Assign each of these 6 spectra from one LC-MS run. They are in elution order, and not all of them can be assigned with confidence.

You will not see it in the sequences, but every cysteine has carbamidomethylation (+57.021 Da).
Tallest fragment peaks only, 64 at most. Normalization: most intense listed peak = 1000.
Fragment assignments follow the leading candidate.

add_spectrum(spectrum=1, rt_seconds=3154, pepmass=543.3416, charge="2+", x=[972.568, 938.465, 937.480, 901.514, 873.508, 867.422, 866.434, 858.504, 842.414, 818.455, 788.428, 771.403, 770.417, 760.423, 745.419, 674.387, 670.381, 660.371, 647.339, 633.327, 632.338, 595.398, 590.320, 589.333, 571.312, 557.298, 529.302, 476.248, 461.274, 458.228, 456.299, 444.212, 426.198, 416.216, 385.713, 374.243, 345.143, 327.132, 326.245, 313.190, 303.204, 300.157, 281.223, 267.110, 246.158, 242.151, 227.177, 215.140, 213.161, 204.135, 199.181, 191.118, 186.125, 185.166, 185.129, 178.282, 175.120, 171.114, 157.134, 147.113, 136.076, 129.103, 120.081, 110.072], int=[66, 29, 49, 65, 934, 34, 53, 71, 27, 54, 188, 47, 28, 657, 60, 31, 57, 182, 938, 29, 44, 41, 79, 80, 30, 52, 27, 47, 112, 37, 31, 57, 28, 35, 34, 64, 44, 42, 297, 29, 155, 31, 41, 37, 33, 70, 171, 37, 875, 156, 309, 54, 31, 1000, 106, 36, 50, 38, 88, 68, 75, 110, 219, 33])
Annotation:
- 129.10: y1-H2O
- 147.11: y1
- 186.13: y2-H2O
- 199.18: a2
- 204.14: y2
- 227.18: b2
- 303.20: y3
- 374.24: y4
- 461.27: y5
- 632.34: y7
- 745.42: y8
- 858.50: y9
Best candidate: LLIIGNSAVGK selected as M+1
P(correct): 90%
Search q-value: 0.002
Order taken from the database: G5-N6

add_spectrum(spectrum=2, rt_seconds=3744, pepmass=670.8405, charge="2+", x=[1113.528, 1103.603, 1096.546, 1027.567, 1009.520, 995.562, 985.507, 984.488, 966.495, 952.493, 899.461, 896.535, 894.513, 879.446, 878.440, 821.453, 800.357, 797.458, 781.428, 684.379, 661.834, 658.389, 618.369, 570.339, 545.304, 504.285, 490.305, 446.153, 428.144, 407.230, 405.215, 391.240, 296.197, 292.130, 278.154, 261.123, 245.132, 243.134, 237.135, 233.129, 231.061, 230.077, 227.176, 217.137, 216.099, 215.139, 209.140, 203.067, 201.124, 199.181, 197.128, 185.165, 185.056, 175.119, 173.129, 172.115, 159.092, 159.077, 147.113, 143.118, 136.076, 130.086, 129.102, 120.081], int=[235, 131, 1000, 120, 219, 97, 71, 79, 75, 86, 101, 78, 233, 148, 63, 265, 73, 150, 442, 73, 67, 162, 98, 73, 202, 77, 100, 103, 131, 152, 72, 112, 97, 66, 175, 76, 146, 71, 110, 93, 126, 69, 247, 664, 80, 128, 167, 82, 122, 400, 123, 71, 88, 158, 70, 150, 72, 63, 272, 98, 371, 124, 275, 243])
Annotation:
- 129.10: y1-H2O
- 130.09: y1-NH3
- 136.08: imm. Y
- 147.11: y1
- 203.07: a2
- 231.06: b2
- 278.15: y2
- 391.24: y3
- 405.22: int LYQ
- 428.14: b4-H2O
- 446.15: b4
- 490.31: y4
- 504.29: int LYQV
- 618.37: y5
- 781.43: y6
- 894.51: y7
- 995.56: y8
Best candidate: DDNTLYQVIMK selected as M+1
P(correct): 95%
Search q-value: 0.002
Order taken from the database: none

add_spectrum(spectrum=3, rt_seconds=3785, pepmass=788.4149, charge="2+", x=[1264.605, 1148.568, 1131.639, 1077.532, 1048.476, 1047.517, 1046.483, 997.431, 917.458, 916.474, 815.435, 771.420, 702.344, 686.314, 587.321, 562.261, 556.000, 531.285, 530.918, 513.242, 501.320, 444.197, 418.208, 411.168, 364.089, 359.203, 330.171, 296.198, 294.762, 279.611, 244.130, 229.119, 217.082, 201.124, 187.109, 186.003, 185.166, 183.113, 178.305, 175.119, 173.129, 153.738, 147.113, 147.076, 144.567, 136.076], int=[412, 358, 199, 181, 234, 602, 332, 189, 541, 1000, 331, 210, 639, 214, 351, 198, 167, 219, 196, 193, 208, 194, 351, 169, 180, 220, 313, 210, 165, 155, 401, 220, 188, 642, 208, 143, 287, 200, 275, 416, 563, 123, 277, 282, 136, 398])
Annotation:
- 173.13: a2
- 175.12: y1
- 183.11: b2-H2O
- 201.12: b2
- 217.08: int ES
- 229.12: int LN[Deamidated]
- 296.20: b3-H2O
- 359.20: y3
- 587.32: y5
- 702.34: y6
- 815.44: y7
- 916.47: y8
- 1047.52: y9
- 1148.57: y10
Best candidate: ISLNTMTLN[Deamidated]VESPR
P(correct): 99%
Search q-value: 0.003
Order taken from the database: I1-S2, L3-N4, V10-E11, S12-P13

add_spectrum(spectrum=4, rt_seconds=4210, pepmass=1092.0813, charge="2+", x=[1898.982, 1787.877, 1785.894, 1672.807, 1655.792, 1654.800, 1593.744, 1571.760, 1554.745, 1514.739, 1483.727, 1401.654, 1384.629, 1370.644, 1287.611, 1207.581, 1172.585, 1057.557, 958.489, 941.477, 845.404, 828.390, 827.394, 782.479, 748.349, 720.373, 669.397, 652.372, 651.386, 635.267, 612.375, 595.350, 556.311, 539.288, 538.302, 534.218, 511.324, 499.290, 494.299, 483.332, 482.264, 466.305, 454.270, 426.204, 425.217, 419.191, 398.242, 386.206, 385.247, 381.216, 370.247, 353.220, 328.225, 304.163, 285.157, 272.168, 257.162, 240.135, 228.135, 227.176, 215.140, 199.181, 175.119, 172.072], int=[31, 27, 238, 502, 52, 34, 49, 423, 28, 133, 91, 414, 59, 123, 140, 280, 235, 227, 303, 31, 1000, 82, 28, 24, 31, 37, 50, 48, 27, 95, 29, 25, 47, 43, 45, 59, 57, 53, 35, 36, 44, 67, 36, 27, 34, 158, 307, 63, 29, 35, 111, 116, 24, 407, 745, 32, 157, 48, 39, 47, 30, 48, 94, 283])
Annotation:
- 175.12: y1
- 228.14: b2
- 720.37: y6
- 1207.58: y10
- 1370.64: y11
- 1483.73: y12
Best candidate: LNEKTILYPFQDEYGVPR selected as M+1
P(correct): 55%
Close rivals: QVQSLLELREAQVDAEAQR (15%); other (30%)

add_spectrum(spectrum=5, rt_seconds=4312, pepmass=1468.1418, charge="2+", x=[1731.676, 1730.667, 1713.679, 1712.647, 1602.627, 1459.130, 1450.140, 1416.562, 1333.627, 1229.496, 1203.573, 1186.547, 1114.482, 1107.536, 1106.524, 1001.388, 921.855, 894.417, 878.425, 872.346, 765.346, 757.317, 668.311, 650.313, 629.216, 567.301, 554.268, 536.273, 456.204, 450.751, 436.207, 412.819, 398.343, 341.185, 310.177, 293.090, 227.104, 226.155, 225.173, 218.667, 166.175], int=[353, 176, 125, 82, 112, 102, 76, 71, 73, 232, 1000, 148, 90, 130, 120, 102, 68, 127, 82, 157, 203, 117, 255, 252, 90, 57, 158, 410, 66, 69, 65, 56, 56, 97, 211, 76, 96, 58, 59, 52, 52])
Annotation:
- 226.16: b2
- 310.18: y2
- 341.19: b3
- 456.20: b4
- 757.32: b6
- 872.35: b7
- 1001.39: b8
- 1114.48: b9
- 1229.50: b10
- 1459.13: precursor-H2O 2+
- 1712.65: b14-H2O
- 1713.68: b14-NH3
- 1730.67: b14
- 1731.68: b14 isotope
Best candidate: KPDDWDDEIDGEWEPPM[Oxidation]IDNPDYK
P(correct): 85%
Close rivals: other (15%)
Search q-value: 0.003
Order taken from the database: K1-P2, W5-D6, G11-E14, P15-D22, Y23-K24

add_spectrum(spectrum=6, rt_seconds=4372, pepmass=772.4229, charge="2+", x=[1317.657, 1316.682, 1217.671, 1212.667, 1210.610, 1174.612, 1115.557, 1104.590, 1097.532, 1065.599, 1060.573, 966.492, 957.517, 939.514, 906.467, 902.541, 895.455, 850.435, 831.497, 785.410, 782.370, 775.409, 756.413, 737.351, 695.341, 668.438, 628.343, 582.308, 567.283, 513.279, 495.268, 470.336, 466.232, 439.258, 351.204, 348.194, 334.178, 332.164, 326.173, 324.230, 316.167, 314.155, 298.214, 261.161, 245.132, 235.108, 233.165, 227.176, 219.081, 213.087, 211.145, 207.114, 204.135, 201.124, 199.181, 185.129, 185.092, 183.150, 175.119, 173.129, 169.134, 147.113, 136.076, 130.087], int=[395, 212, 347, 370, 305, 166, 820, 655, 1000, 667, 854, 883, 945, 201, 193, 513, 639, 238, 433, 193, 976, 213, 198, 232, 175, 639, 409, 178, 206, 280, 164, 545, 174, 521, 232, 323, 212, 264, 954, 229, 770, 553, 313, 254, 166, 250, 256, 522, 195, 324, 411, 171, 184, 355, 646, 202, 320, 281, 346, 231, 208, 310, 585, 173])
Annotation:
- 130.09: y1-NH3
- 147.11: y1
- 204.14: y2
- 316.17: b3-H2O
- 334.18: b3
- 351.20: y3
- 466.23: y4
- 567.28: y5
- 695.34: y6
- 782.37: y7
- 895.46: y8
- 1174.61: b11-NH3
Best candidate: VSFLLSISQTDFGK selected as M+2
P(correct): 99%
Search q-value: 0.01
Order taken from the database: V1-F3, L4-S6
Likely co-fragmented peptide: MSLFYAYPTPILK [z=2] - b2 219.08, b3 332.16, y4 470.34, y6 668.44, y7 831.50, y8 902.54, y9 1065.60, y10 1212.67

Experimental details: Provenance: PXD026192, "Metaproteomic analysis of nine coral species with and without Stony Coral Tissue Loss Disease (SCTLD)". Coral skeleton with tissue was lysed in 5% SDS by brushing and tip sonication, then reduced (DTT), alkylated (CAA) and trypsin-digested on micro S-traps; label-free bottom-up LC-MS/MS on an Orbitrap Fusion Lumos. The digesting enzyme was trypsin. Which instrument? Orbitrap Fusion Lumos.